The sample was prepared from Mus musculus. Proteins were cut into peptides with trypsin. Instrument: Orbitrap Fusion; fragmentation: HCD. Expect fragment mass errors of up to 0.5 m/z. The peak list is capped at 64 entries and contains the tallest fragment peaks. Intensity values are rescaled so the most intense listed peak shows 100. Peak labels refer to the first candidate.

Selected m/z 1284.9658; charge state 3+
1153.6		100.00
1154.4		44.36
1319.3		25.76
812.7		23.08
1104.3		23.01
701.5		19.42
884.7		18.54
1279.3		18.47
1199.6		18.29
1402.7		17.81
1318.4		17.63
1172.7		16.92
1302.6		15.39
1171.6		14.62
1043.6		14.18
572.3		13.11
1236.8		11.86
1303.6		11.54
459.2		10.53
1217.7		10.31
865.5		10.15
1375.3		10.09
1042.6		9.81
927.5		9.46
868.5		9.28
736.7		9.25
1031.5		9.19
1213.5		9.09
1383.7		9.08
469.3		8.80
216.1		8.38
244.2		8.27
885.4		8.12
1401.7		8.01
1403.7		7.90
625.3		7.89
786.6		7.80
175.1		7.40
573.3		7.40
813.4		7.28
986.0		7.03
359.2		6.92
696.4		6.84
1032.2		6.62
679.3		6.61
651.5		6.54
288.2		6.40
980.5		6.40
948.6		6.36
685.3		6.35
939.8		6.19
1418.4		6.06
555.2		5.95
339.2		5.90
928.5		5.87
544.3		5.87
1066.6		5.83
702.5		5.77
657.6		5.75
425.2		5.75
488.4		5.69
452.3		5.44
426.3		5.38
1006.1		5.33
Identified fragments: 175.1 (y1), 288.2 (y2), 359.2 (y3), 488.4 (y4), 625.3 (y5), 927.5 (y8), 1042.6 (y9), 1171.6 (y10), 1302.6 (y11), 1401.7 (y12), 701.5 (y12^2), 786.6 (y14^2), 884.7 (y16^2), 948.6 (y17^2), 1006.1 (y18^2), 1318.4 (y24^2), 1418.4 (y26^2), 216.1 (b2), 459.2 (b4), 572.3 (b5), 685.3 (b6), 813.4 (b7), 1217.7 (b11), 1153.6 (y10-18), 1383.7 (y12-18), 555.2 (b5-17), 1199.6 (b11-18), 544.3 (a5), 928.5 (y8 M+1), 1154.4 (y10-18 M+1), 1303.6 (y11 M+1)
Possible identities:
* SQENILQGFSLPNKEGVDQPVAVVMEDSSQHEALR as its M+1 isotope (0.45)
* SQENILQGFSLPN[Deamidated]KEGVDQPVAVVMEDSSQHEALR (0.25)
* SQENILQGFSLPNKEGVDQ[Deamidated]PVAVVMEDSSQHEALR (0.20)